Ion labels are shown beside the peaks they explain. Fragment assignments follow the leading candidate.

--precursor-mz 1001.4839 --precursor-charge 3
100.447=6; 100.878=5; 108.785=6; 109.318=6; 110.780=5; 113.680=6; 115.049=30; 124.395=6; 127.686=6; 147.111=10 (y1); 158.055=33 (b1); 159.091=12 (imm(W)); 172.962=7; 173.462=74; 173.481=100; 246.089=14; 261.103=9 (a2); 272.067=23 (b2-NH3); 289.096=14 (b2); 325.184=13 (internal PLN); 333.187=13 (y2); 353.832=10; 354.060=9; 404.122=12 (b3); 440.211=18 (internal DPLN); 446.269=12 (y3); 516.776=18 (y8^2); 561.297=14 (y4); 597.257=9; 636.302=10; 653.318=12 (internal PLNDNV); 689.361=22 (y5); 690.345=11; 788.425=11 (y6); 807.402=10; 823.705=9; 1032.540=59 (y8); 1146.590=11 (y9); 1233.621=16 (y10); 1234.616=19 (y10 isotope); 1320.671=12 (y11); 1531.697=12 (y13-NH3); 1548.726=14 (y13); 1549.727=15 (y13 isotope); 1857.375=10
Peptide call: [+43.0058]-NMDPLNDNVTALLNNSSNPFVQDLWK 0.80
Precursor neutral mass: 3001.430 Da

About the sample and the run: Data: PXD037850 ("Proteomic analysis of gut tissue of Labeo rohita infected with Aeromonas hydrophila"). Taxonomy: Labeo rohita. Proteomic comparison of intestine tissue of Labeo rohita (rohu) infected with Aeromonas hydrophila versus PBS-injected controls, sampled 48 hours after challenge. Label-free discovery proteomics on four pooled samples per group, with targeted SRM validation. Conditions of this sample: material: intestine tissue; treatment: vehicle (PBS injection); time: 48 hours post infection. Cleaved with trypsin. MS/MS on Orbitrap Fusion, fragmentation by HCD.